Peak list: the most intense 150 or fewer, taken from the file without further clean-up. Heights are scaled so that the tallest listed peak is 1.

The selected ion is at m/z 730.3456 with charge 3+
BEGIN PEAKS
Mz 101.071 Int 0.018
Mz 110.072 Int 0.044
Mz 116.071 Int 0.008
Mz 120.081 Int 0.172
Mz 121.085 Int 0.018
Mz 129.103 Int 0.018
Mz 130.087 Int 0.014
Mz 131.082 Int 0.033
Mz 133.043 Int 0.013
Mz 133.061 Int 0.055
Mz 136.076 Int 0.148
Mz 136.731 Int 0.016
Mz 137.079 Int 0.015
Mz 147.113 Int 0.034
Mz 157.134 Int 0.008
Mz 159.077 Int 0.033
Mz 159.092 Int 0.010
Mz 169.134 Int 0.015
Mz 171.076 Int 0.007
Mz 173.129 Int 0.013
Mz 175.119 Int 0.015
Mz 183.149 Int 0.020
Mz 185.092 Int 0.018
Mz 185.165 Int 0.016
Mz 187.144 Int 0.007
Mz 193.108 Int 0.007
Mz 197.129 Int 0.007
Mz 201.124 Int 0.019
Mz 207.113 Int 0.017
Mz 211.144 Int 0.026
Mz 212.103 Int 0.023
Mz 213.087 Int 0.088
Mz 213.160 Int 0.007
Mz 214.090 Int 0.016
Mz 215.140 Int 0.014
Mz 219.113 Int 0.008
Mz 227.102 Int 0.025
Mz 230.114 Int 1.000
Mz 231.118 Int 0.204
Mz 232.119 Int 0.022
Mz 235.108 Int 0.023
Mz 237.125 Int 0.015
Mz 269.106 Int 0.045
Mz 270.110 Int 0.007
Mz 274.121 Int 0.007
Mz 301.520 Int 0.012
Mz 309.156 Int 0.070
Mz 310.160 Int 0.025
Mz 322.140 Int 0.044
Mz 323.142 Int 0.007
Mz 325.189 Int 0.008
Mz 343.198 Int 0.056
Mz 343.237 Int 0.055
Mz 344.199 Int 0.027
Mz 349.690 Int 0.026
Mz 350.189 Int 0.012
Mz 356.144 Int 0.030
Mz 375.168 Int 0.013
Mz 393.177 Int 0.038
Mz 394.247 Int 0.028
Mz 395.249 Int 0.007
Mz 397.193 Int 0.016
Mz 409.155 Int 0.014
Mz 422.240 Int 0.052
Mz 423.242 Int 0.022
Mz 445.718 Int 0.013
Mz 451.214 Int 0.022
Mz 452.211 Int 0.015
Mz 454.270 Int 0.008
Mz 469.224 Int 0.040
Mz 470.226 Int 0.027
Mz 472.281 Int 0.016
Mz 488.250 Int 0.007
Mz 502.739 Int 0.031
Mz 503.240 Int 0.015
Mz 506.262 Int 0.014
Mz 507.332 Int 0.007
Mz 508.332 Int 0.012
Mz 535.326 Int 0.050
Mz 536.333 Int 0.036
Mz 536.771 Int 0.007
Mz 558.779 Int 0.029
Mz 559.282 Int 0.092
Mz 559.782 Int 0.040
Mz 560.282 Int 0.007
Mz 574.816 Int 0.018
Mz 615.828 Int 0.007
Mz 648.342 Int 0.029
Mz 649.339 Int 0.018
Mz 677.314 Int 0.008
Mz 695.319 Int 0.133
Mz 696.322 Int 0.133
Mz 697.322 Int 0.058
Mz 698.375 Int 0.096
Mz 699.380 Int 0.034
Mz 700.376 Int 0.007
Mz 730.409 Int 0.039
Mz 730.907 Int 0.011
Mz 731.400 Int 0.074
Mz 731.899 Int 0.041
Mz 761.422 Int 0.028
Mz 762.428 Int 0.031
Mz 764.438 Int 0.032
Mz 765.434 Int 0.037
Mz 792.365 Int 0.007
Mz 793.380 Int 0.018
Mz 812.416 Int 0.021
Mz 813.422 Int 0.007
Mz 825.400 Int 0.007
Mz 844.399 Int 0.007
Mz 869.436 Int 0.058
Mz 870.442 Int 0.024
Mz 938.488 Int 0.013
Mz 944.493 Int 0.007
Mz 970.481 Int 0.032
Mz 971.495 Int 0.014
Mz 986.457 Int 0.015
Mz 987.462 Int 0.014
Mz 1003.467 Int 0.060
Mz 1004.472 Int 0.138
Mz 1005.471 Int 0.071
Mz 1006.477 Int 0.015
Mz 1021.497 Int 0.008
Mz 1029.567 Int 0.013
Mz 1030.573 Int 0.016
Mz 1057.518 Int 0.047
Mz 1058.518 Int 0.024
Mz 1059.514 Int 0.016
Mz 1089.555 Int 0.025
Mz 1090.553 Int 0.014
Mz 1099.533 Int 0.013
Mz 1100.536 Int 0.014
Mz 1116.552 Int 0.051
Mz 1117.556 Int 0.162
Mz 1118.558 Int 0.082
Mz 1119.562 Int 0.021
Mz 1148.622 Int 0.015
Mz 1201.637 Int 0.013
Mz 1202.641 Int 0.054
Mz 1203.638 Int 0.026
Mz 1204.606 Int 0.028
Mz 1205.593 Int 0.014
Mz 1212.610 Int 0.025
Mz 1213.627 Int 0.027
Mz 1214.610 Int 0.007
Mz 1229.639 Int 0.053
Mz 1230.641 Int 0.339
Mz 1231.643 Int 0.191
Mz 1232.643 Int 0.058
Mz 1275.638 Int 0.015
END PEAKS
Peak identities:
147.113	y1 +K
343.237	y3 +PV
472.281	y4 +E
698.375	y6 +PE
349.690	y6^2+
812.416	y7 +N
869.436	y8 +G
970.481	y9 +T
1057.518	y10 +S
159.077	b2 +SA
322.140	b3 +Y
393.177	b4 +A
506.262	b5 +L
129.103	y1-H2O
130.087	y1-NH3
454.270	y4-H2O
375.168	b4-H2O
488.250	b5-H2O
131.082	a2
356.144	int PEE
409.155	int C(+57.02)TF
120.081	immonium F
133.043	immonium C(cam)
136.076	immonium Y
121.085	immonium F 13C
137.079	immonium Y 13C
323.142	b3 13C
350.189	y6^2+ 13C
699.380	y6 13C
813.422	y7 13C
870.442	y8 13C
1058.518	y10 13C
1059.514	y10 13C2
Assignment: SAYALC(+57.02)TFAFSTGNPEEPVK, 99%
PTMs: carbamidomethylation on C6
Formula: C98H145N23O32S
Mass error: +0.1 ppm
Bonds covered: 12 of 19
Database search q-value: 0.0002
Protein: Inosine triphosphate pyrophosphatase (ITPA, F1NLH9)
Position in protein: 110-129
Taxon: Gallus gallus
Residues whose order the peaks leave open: S1-A2, C6-F10, P15-E16, P18-V19

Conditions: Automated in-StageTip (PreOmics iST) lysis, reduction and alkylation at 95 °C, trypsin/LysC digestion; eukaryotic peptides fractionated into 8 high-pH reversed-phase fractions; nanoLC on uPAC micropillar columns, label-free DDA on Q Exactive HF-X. Sample conditions: organism: Gallus gallus; fraction: high-pH fraction 7. Peptides were generated by digestion with trypsin. The method of fragmentation was HCD.